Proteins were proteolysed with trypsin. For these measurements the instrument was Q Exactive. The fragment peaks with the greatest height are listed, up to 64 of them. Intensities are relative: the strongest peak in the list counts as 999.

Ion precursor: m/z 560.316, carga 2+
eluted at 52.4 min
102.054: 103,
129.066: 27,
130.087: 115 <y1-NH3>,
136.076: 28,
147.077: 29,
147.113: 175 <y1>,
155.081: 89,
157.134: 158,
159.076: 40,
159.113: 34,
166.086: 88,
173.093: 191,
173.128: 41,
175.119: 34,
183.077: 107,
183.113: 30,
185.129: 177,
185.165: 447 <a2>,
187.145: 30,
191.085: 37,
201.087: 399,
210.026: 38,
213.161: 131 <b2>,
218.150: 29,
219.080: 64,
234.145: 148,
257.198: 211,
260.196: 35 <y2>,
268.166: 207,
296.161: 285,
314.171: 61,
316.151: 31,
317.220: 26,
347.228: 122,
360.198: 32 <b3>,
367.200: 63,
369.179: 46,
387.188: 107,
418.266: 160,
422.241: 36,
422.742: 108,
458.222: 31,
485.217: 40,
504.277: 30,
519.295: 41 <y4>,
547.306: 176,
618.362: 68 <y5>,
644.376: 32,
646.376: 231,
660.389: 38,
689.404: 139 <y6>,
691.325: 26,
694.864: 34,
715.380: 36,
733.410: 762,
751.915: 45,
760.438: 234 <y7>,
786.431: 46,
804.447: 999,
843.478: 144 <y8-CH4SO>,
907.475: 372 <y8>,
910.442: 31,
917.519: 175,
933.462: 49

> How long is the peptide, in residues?
Number of residues: 10.

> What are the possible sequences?
LVM[Oxidation]AAVC[Carbamidomethyl]VIK
P(correct): 99%

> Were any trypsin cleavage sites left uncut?
Missed sites: 0.

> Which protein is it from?
Dynein heavy chain at 62B (Dhc62B, Q7KVA7), residues 2643 to 2652.

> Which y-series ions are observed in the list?
y1, y2, y4, y5, y6, y7 and y8.

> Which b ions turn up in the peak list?
b2 and b3.